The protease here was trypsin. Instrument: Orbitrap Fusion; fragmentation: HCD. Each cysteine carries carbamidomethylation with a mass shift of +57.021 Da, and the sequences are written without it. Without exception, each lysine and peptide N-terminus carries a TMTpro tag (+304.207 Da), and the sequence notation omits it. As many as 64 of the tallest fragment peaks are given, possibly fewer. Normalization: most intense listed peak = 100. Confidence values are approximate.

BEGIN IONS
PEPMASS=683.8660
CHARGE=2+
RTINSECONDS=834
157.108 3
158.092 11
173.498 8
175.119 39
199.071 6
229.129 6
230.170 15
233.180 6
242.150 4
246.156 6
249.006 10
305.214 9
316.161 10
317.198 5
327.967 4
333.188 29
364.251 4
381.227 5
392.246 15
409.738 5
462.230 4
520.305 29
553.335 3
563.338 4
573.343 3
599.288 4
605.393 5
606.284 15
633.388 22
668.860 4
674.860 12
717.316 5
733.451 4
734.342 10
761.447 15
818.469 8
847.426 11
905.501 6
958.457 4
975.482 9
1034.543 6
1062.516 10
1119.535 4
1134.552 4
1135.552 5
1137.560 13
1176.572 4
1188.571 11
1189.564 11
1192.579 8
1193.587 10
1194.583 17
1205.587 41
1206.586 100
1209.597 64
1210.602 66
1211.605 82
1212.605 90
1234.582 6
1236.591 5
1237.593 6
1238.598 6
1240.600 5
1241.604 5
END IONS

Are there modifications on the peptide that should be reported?
No modification to report.

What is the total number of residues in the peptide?
Residue count: 10.

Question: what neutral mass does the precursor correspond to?
Applying (m/z − 1.00728) × 2 yields 1365.717 Da.

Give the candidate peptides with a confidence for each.
SQLQGSESAR (prob. 99%)

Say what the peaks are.
157.11 is y1-H2O, 158.09 is y1-NH3, 175.12 is y1, 229.13 is y2-NH3, 246.16 is y2, 305.21 is tag ion, 316.16 is y3-NH3, 333.19 is y3, 364.25 is a1, 392.25 is b1, 462.23 is y4, 520.31 is b2, 605.39 is a3, 606.28 is y6, 633.39 is b3, 674.86 is parent-H2O++, 717.32 is y7-NH3, 733.45 is a4, 734.34 is y7, 761.45 is b4, 818.47 is b5, 847.43 is y8, 905.50 is b6, 958.46 is y9-NH3, 975.48 is y9, 1034.54 is b7

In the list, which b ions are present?
b1, b2, b3, b4, b5, b6 and b7.

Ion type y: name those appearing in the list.
y1, y2, y3, y4, y6, y7, y8 and y9.

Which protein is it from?
Hepatoma-derived growth factor-related protein 2 (Hdgfl2, Q925G1), residues 412 to 421 (shared; other genes: 1).